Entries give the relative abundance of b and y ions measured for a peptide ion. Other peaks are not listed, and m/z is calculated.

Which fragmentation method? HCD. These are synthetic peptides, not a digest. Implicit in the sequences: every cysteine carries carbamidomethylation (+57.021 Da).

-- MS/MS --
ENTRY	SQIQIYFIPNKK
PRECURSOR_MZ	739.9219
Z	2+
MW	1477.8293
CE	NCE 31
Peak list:
productMz 147.1128, I 6, ann y1
productMz 216.0979, I 94, ann b2
productMz 275.2078, I 6, ann y2
productMz 329.1819, I 25, ann b3
productMz 389.2507, I 4, ann y3
productMz 457.2405, I 17, ann b4
productMz 486.3035, I 100, ann y4
productMz 570.3246, I 7, ann b5
productMz 575.8346, I 2, ann y9^2
productMz 599.3875, I 14, ann y5
productMz 632.3766, I 8, ann y10^2
productMz 733.3879, I 3, ann b6
productMz 746.4559, I 17, ann y6
productMz 880.4564, I 4, ann b7
productMz 909.5193, I 49, ann y7
productMz 993.5404, I 2, ann b8
productMz 1022.6033, I 36, ann y8
productMz 1150.6619, I 25, ann y9
productMz 1263.7460, I 14, ann y10

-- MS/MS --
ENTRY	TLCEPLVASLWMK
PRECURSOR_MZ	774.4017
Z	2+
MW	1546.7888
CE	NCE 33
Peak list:
productMz 147.1128, I 10, ann y1
productMz 215.1390, I 47, ann b2
productMz 278.1533, I 14, ann y2
productMz 375.1697, I 28, ann b3
productMz 464.2326, I 27, ann y3
productMz 504.2122, I 8, ann b4
productMz 522.7991, I 20, ann y9^2
productMz 577.3167, I 11, ann y4
productMz 664.3487, I 21, ann y5
productMz 714.3491, I 1, ann b6
productMz 735.3858, I 35, ann y6
productMz 813.4175, I 2, ann b7
productMz 834.4542, I 25, ann y7
productMz 947.5383, I 9, ann y8
productMz 1044.5911, I 100, ann y9
productMz 1173.6337, I 17, ann y10
productMz 1333.6643, I 19, ann y11

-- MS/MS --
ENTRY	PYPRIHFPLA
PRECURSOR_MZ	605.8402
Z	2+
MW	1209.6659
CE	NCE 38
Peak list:
productMz 203.1390, I 29, ann y2
productMz 261.1234, I 30, ann b2
productMz 300.1918, I 91, ann y3
productMz 382.7137, I 60, ann b6^2
productMz 447.2602, I 10, ann y4
productMz 456.2480, I 61, ann b7^2
productMz 475.7822, I 3, ann y8^2
productMz 504.7743, I 13, ann b8^2
productMz 514.2772, I 24, ann b4
productMz 627.3613, I 15, ann b5
productMz 764.4202, I 96, ann b6
productMz 911.4886, I 73, ann b7
productMz 950.5571, I 100, ann y8
productMz 1113.6204, I 15, ann y9

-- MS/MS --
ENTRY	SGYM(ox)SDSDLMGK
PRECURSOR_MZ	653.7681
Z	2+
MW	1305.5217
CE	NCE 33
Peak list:
productMz 145.0608, I 8, ann b2
productMz 147.1128, I 18, ann y1
productMz 204.1343, I 81, ann y2
productMz 308.1241, I 78, ann b3
productMz 335.1747, I 56, ann y3
productMz 448.2588, I 26, ann y4
productMz 455.1595, I 18, ann b4
productMz 500.2097, I 19, ann y9^2
productMz 542.1915, I 2, ann b5
productMz 563.2858, I 11, ann y5
productMz 581.7414, I 12, ann y10^2
productMz 650.3178, I 31, ann y6
productMz 657.2184, I 2, ann b6
productMz 765.3447, I 28, ann y7
productMz 852.3768, I 100, ann y8
productMz 859.2775, I 3, ann b8
productMz 972.3615, I 1, ann b9
productMz 999.4122, I 37, ann y9
productMz 1162.4755, I 1, ann y10

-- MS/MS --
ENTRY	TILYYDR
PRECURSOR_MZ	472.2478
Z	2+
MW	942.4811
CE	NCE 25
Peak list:
productMz 175.1190, I 4, ann y1
productMz 215.1390, I 27, ann b2
productMz 328.2231, I 4, ann b3
productMz 365.1819, I 3, ann y5^2
productMz 453.2092, I 10, ann y3
productMz 616.2725, I 29, ann y4
productMz 729.3566, I 100, ann y5
productMz 842.4407, I 1, ann y6

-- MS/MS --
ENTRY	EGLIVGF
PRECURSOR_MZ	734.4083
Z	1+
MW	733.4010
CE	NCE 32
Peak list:
productMz 166.0863, I 6, ann y1
productMz 187.0713, I 27, ann b2
productMz 223.1077, I 9, ann y2
productMz 300.1554, I 100, ann b3
productMz 322.1761, I 5, ann y3
productMz 413.2395, I 33, ann b4
productMz 512.3079, I 3, ann b5

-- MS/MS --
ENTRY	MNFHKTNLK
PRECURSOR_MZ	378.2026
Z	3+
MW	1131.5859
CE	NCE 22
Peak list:
productMz 147.1128, I 5, ann y1
productMz 246.0907, I 4, ann b2
productMz 302.1949, I 2, ann y5^2
productMz 370.7243, I 14, ann y6^2
productMz 444.2585, I 23, ann y7^2
productMz 475.2875, I 7, ann y4
productMz 501.2800, I 100, ann y8^2
productMz 603.3824, I 7, ann y5
productMz 740.4413, I 4, ann y6

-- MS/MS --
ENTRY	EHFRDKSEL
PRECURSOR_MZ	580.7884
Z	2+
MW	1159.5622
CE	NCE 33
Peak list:
productMz 132.1019, I 7, ann y1
productMz 267.1088, I 47, ann b2
productMz 407.2037, I 26, ann b6^2
productMz 414.1772, I 10, ann b3
productMz 450.7198, I 47, ann b7^2
productMz 476.2715, I 14, ann y4
productMz 515.2410, I 95, ann b8^2
productMz 516.2671, I 62, ann y8^2
productMz 685.3052, I 16, ann b5
productMz 747.3995, I 21, ann y6
productMz 813.4002, I 40, ann b6
productMz 894.4680, I 100, ann y7
productMz 900.4323, I 14, ann b7
productMz 1029.4749, I 12, ann b8

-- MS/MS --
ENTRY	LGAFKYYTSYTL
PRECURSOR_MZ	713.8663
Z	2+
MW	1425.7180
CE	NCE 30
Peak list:
productMz 132.1019, I 17, ann y1
productMz 171.1128, I 23, ann b2
productMz 233.1496, I 100, ann y2
productMz 242.1499, I 20, ann b3
productMz 389.2183, I 9, ann b4
productMz 396.2129, I 5, ann y3
productMz 516.2635, I 1, ann b9^2
productMz 517.3133, I 7, ann b5
productMz 584.2926, I 6, ann y5
productMz 597.7951, I 1, ann b10^2
productMz 648.3190, I 11, ann b11^2
productMz 680.3766, I 15, ann b6
productMz 843.4399, I 13, ann b7
productMz 944.4876, I 12, ann b8
productMz 1031.5197, I 29, ann b9
productMz 1038.5143, I 4, ann y8
productMz 1185.5826, I 2, ann y9
productMz 1194.5830, I 14, ann b10
productMz 1295.6306, I 2, ann b11
productMz 1313.6412, I 3, ann y11

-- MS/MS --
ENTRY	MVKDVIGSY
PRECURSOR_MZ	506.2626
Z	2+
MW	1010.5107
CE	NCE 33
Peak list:
productMz 182.0812, I 100, ann y1
productMz 231.1162, I 14, ann b2
productMz 269.1132, I 32, ann y2
productMz 326.1347, I 7, ann y3
productMz 359.2112, I 2, ann b3
productMz 439.2187, I 3, ann y4
productMz 474.2381, I 14, ann b4
productMz 573.3065, I 18, ann b5
productMz 686.3906, I 8, ann b6
productMz 743.4120, I 7, ann b7
productMz 781.4091, I 21, ann y7
productMz 830.4440, I 5, ann b8
productMz 880.4775, I 5, ann y8

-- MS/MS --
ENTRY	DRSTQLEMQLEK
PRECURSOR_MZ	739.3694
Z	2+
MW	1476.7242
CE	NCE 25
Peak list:
productMz 147.1128, I 39, ann y1
productMz 276.1554, I 28, ann y2
productMz 389.2395, I 24, ann y3
productMz 481.2240, I 10, ann b8^2
productMz 517.2980, I 8, ann y4
productMz 545.2533, I 10, ann b9^2
productMz 588.2736, I 8, ann b5
productMz 601.7953, I 20, ann b10^2
productMz 648.3385, I 22, ann y5
productMz 666.3167, I 7, ann b11^2
productMz 681.8559, I 100, ann y11^2
productMz 830.4003, I 45, ann b7
productMz 961.4407, I 20, ann b8
productMz 1089.4994, I 48, ann b9
productMz 1202.5834, I 39, ann b10
productMz 1331.6260, I 33, ann b11

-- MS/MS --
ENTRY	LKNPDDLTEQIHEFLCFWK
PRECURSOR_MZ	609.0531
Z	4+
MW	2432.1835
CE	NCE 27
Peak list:
productMz 147.1128, I 10, ann y1
productMz 242.1863, I 6, ann b2
productMz 284.6581, I 9, ann b5^2
productMz 333.1921, I 4, ann y2
productMz 342.1716, I 12, ann b6^2
productMz 356.2292, I 4, ann b3
productMz 398.7136, I 4, ann b7^2
productMz 449.2375, I 4, ann b8^2
productMz 480.2605, I 2, ann y3
productMz 546.5975, I 9, ann y12^3
productMz 568.3090, I 4, ann b5
productMz 583.7762, I 9, ann y8^2
productMz 584.2922, I 2, ann y13^3
productMz 640.3182, I 10, ann y9^2
productMz 683.3359, I 30, ann b6
productMz 693.3278, I 5, ann y16^3
productMz 704.3475, I 12, ann y10^2
productMz 731.3421, I 4, ann y17^3
productMz 753.3752, I 2, ann y5
productMz 767.3808, I 2, ann b13^2
productMz 768.8688, I 37, ann y11^2
productMz 774.0404, I 20, ann y18^3
productMz 796.4199, I 11, ann b7
productMz 819.3927, I 100, ann y12^2
productMz 875.9347, I 9, ann y13^2
productMz 897.4677, I 4, ann b8
productMz 900.4437, I 4, ann y6
productMz 933.4482, I 11, ann y14^2
productMz 1029.4862, I 5, ann y7
productMz 1039.4880, I 2, ann y16^2
productMz 1166.5452, I 7, ann y8

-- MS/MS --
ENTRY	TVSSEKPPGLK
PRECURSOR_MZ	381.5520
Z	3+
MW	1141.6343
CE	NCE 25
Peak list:
productMz 147.1128, I 6, ann y1
productMz 201.1234, I 14, ann b2
productMz 256.1656, I 4, ann y5^2
productMz 288.1554, I 1, ann b3
productMz 384.7343, I 2, ann y7^2
productMz 414.2711, I 5, ann y4
productMz 428.2504, I 12, ann y8^2
productMz 471.7664, I 100, ann y9^2
productMz 511.3239, I 28, ann y5
productMz 521.3006, I 9, ann y10^2
productMz 639.4188, I 7, ann y6
productMz 768.4614, I 7, ann y7
productMz 855.4935, I 2, ann y8